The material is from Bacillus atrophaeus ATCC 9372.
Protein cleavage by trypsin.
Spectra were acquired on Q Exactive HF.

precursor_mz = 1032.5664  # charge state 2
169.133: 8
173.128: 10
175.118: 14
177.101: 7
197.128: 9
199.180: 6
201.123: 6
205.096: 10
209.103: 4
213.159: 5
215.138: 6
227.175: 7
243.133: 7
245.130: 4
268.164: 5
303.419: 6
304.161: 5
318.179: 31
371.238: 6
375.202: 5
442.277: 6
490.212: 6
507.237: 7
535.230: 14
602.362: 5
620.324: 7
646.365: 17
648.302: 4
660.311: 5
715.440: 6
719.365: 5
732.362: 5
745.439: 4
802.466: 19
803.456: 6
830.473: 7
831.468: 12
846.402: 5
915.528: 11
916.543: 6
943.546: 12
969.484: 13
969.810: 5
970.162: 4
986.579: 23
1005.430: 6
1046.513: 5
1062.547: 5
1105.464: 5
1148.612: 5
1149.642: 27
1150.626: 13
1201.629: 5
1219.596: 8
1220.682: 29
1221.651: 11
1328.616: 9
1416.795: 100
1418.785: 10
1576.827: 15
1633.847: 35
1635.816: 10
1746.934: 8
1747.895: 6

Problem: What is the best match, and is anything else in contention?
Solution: GFIIGC[+57.0215]PVAYALGVGFAPVR
Certainty: 0.90

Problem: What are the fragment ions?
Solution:
int PV-CO: 169.133
y1+: 175.118
a2+: 177.101
int PV: 197.128
int II-CO: 199.180
b2+: 205.096
int II: 227.175
int PVA: 268.164
b3+: 318.179
y3+: 371.238
int VGFA: 375.202
y4+: 442.277
y6+: 646.365
y7+: 745.439
y8+: 802.466
y9+: 915.528
y10+: 986.579
y11+: 1149.642
y12+: 1220.682
y14+: 1416.795
y15+: 1576.827
y16+: 1633.847
y17+: 1746.934

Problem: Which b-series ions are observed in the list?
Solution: b2 and b3.

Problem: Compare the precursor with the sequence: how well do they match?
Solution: Calculated m/z: 1032.5586; error: +7.6 ppm.

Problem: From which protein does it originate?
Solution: Adenine phosphoribosyltransferase (apt, A0ABM5LZE5), residues 59 to 78.